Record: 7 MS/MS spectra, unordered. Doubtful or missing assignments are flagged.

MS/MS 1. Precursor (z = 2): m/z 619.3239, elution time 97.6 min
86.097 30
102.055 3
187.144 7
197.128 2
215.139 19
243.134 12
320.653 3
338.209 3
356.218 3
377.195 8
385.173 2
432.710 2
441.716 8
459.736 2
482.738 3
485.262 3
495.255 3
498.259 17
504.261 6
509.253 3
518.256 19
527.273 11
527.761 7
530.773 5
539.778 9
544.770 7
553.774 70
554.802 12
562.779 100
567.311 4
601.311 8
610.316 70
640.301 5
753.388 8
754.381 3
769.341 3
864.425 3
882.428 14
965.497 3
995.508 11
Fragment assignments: no assignments
Rank 1: none found

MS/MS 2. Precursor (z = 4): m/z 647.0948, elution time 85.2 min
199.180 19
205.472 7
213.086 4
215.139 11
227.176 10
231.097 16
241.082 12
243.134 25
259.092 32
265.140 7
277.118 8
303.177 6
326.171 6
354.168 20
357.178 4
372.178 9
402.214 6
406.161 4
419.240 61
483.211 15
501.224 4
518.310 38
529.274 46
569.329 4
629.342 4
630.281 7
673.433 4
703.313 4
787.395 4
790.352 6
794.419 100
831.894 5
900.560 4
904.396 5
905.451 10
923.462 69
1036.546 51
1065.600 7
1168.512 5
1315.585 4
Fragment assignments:
ion	m/z
y3 +GAR	303.177
y5 +PE	529.274
y5++	265.140
y6 +C(+71.04)	703.313
y7 +S	790.352
y8 +N	904.396
y10 +TY	1168.512
y11 +F	1315.585
y14++ +PLH	831.894
b2 +IL	227.176
a2	199.180
Rank 1: ILLENVLKPLHFTYNSC(+71.04)PEGAR - 40% / none of these - 60%

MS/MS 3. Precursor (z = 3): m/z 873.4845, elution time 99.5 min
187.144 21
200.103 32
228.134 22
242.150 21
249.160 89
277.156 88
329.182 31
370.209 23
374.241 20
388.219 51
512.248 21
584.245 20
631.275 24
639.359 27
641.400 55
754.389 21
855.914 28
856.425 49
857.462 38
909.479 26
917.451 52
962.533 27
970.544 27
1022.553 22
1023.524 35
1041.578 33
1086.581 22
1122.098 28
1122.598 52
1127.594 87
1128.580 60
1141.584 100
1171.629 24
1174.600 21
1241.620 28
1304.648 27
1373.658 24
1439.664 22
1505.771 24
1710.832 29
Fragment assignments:
ion	m/z
y3 +VQK	374.241
y6 +PAV	641.400
y8 +SE	857.462
y9 +L	970.544
y10 +A	1041.578
y19++	1086.581
y20++ +A	1122.098
y21++ +V	1171.629
b2 +IY	277.156
a2	249.160
internal-IQQ	370.209
y20++ isotope	1122.598
Rank 1: IYVAELIQQLQQQALSEPAVVQK with a sodium ion in place of a proton (+21.982 Da) (unlocalised) - 40% / none of these - 60%

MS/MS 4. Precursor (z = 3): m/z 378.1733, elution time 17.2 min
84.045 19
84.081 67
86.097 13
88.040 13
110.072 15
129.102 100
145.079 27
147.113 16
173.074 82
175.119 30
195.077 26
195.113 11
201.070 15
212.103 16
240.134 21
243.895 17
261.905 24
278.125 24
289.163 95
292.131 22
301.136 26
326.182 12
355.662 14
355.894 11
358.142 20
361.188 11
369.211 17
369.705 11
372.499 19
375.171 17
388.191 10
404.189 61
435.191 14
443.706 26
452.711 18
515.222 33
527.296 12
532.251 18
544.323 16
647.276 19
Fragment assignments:
ion	m/z
y1 +R	175.119
y3 +GG	289.163
y4 +D	404.189
y5 +Q	532.251
y6 +D	647.276
y7++ +K	388.191
y8++ +E(-18.01)	443.706
b3 +M(+15.99)VE(-18.01)	358.142
b5++ +KD	301.136
y5-NH3	515.222
y8-NH3++	435.191
b5-H2O++	292.131
precursor-NH3+++	372.499
immonium Q-NH3	84.045
immonium K-NH3	84.081
immonium D	88.040
Rank 1: M(+15.99)VE(-18.01)KDQDGGR - 85% / none of these - 15%
Formula: C44H73N15O18S; Error: +0.2 ppm; Explained intensity: 47%

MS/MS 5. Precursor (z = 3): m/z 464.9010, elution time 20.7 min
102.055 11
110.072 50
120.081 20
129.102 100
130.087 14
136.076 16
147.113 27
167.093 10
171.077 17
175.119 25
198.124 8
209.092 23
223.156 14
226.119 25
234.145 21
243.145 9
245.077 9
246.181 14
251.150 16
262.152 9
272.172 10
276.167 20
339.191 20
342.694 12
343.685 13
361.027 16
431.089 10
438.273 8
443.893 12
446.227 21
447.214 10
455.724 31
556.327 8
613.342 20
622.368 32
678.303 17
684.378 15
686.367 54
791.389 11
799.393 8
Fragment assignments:
ion	m/z
y1 +K	147.113
y2 +S	234.145
y4 +PD	446.227
b4++	243.145
y1-H2O	129.102
y1-NH3	130.087
immonium Y	136.076
Rank 1: R(+14.02)KADGYNQPDSK - 20% / RKAD(+14.02)GYNQPDSK - 10% / RK(+14.02)ADGYNQPDSK - 10% / none of these - 60%
The doubt is over which residue is modified.

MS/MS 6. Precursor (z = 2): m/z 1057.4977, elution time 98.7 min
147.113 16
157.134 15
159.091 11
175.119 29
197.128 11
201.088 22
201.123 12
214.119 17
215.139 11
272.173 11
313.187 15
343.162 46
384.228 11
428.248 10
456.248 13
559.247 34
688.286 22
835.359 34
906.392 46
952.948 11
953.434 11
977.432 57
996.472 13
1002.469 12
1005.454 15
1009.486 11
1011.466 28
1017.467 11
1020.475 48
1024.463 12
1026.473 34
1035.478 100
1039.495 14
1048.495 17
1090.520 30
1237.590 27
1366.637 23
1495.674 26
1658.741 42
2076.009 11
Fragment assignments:
ion	m/z
y1 +K	147.113
y6	559.247
y7 +E	688.286
y8 +F	835.359
y9 +A	906.392
y10 +A	977.432
y11 +L	1090.520
y12 +F	1237.590
y13 +E	1366.637
y14 +E	1495.674
y15 +Y	1658.741
b3 +AAA	214.119
b4 +E	343.162
b5 +I	456.248
b9	1024.463
a5	428.248
a9	996.472
precursor-H2O++	1048.495
internal-AE	201.088
Rank 1: AAAEIYEEFLAAFEGSD(-18.01)GNK - 55% / AAAEIYEEFLAAFEGS(-18.01)DGNK - 30% / none of these - 15%
The doubt is over which residue is modified.

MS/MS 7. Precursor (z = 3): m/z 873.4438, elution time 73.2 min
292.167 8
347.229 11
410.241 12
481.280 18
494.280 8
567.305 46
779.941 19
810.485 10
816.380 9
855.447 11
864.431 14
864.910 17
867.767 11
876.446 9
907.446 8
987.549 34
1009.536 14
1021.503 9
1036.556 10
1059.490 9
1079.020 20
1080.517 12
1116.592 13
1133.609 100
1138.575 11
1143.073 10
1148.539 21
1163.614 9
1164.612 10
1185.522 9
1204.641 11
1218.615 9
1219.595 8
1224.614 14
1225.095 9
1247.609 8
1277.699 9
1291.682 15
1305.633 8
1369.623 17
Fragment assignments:
ion	m/z
y3 +SLK	347.229
y9	987.549
y9++	494.280
y10 +E(+21.98)	1138.575
y16++	907.446
y18++ +DI	1021.503
y19++ +D	1079.020
y20++ +K	1143.073
y21++ +Y	1224.614
b8	876.446
b11 +QVD	1218.615
b14++ +YVE(+21.98)	816.380
b15++ +P	864.910
precursor-NH3+++	867.767
Rank 1: GIYKDDIAQVDYVEPSQNTISLK + a sodium ion in place of a proton (+21.982 Da) (site open) - 90%

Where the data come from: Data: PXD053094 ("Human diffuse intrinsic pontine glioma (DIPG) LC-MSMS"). Organism: Homo sapiens. Conditions of this sample: material: anti-Flag immunoprecipitate from whole-cell lysate; extract: Flag affinity pull-down, SDS-PAGE gel bands. The protein sample was treated with trypsin for digestion. Run on Q Exactive HF, fragmented with HCD.